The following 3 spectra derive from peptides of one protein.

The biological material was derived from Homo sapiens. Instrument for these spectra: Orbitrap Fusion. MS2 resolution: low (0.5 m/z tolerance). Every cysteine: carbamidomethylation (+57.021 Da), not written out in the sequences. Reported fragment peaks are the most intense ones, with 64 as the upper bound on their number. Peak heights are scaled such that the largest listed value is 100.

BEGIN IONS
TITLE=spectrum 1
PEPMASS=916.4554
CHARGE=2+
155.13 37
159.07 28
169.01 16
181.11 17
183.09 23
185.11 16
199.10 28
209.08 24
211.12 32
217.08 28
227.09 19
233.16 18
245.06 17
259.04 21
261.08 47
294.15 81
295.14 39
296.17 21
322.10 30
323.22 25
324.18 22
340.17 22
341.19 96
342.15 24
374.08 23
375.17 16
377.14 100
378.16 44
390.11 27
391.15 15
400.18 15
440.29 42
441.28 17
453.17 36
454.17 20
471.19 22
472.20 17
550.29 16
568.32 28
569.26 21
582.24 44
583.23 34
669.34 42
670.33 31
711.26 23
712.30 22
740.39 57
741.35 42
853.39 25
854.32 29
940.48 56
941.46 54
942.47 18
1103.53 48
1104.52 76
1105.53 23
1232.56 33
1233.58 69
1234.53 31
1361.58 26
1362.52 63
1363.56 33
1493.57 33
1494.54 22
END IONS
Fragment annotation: 155.13 y1 +K(+8.01), 341.19 y2 +W, 440.29 y3 +V, 568.32 y4 +Q, 669.34 y5 +T, 740.39 y6 +A, 853.39 y7 +I, 940.48 y8 +S, 1103.53 y9 +Y, 1232.56 y10 +E, 1361.58 y11 +E, 227.09 b2 +EP, 340.17 b3 +L, 471.19 b4 +M, 550.29 y4-H2O, 209.08 b2-H2O, 322.10 b3-H2O, 453.17 b4-H2O, 582.24 b5-H2O, 711.26 b6-H2O, 199.10 a2, 159.07 imm(W), 441.28 y3 isotope
First choice: EPLMEEYSIATQVWK(+8.01)
P(correct): 0.99
Next best: none

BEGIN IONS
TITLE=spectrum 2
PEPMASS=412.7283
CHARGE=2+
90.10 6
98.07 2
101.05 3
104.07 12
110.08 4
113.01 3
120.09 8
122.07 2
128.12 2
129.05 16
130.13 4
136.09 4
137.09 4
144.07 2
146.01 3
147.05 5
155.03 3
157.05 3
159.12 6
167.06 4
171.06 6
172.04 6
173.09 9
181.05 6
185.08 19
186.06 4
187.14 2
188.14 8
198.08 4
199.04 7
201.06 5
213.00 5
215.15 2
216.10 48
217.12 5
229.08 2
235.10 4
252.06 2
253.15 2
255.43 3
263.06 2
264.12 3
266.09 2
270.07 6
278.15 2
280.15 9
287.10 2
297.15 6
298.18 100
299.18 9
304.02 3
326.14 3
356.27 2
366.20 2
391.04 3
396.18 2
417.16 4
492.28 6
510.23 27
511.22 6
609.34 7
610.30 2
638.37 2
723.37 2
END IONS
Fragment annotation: 185.08 y1 +R(+10.01), 298.18 y2 +I, 510.23 y4 +PD, 609.34 y5 +V, 723.37 y6 +N, 216.10 b2 +TN, 167.06 y1-H2O, 280.15 y2-H2O, 396.18 y3-NH3, 492.28 y4-H2O, 198.08 b2-H2O, 199.04 b2-NH3, 297.15 b3-H2O, 188.14 a2, 287.10 a3, 511.22 y4 isotope, 610.30 y5 isotope
First choice: TNVPDIR(+10.01)
P(correct): 0.99
Next best: none

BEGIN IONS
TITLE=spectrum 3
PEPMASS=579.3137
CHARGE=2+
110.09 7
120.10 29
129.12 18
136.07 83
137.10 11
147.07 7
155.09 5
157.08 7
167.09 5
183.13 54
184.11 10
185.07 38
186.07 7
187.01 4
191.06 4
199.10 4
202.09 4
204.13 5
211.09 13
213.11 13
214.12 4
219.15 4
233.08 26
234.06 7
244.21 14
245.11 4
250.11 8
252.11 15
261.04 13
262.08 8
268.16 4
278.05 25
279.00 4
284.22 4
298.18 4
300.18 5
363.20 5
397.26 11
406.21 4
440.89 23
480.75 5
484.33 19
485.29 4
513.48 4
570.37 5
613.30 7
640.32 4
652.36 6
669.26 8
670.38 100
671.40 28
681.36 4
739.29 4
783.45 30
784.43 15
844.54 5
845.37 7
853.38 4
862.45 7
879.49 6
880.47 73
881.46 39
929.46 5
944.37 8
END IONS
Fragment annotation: 185.07 y1 +R(+10.01), 298.18 y2 +L, 397.26 y3 +V, 484.33 y4 +S, 613.30 y5 +E, 670.38 y6 +G, 783.45 y7 +I, 880.47 y8 +P, 440.89 y8^2, 278.05 b2 +YN, 167.09 y1-H2O, 652.36 y6-H2O, 862.45 y8-H2O, 261.04 b2-NH3, 250.11 a2, 570.37 precursor-H2O^2, 485.29 y4 isotope, 671.40 y6 isotope, 784.43 y7 isotope, 881.46 y8 isotope
First choice: YNPIGESVLR(+10.01)
P(correct): 0.99
Next best: none

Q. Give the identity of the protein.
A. AMP deaminase 2 (AMPD2, Q01433).

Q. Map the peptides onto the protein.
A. YNPIGESVLR (440-449), EPLMEEYSIATQVWK (720-734), TNVPDIR (779-785).

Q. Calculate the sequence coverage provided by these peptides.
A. Coverage = 32/825 residues = 4%.